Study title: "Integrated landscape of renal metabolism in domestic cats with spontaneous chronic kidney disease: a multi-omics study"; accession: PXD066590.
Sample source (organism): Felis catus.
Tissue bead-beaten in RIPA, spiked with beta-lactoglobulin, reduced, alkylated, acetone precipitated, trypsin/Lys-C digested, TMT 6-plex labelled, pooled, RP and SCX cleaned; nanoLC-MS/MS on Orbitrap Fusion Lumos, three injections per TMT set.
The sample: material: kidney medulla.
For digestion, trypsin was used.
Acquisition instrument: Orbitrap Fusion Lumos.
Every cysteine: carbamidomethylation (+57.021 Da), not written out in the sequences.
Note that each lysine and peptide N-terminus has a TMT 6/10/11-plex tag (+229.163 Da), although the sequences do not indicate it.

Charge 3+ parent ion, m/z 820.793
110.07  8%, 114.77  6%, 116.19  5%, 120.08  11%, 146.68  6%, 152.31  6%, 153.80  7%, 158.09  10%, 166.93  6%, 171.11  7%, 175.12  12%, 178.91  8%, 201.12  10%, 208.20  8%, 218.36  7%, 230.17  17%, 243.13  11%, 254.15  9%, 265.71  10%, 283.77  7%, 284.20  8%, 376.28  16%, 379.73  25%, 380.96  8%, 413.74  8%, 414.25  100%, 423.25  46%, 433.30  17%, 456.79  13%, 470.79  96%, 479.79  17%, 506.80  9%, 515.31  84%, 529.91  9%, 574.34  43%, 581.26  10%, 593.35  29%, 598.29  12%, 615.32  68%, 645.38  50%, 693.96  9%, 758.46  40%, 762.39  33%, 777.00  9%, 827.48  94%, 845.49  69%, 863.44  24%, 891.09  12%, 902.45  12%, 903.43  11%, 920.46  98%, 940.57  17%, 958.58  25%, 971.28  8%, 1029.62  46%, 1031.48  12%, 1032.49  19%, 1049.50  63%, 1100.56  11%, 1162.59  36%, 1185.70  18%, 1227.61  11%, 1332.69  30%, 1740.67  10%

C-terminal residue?
Arginine (R).

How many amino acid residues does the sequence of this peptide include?
23 residues in total.

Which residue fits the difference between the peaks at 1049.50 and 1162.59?
The peaks are 113.09 apart, matching leucine or isoleucine (L/I) with residue mass 113.08.

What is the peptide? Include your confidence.
STGVALSIAVGLLEGTFPNTGAR
Assignment confidence: 99%

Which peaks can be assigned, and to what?
m/z 120.08: imm F
m/z 158.09: y1-NH3
m/z 171.11: VA internal
m/z 175.12: y1
m/z 201.12: LS internal
m/z 230.17: tag ion
m/z 243.13: LE internal
m/z 284.20: VAL internal
m/z 574.34: b4
m/z 598.29: y6-NH3
m/z 615.32: y6
m/z 645.38: b5
m/z 758.46: b6
m/z 762.39: y7
m/z 827.48: b7-H2O
m/z 845.49: b7
m/z 863.44: y8
m/z 902.45: y9-H2O
m/z 903.43: y9-NH3
m/z 920.46: y9
m/z 940.57: b8-H2O
m/z 958.58: b8
m/z 1029.62: b9
m/z 1049.50: y10
m/z 1162.59: y11
m/z 1185.70: b11
m/z 1332.69: y13

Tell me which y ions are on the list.
y1, y6, y7, y8, y9, y10, y11 and y13.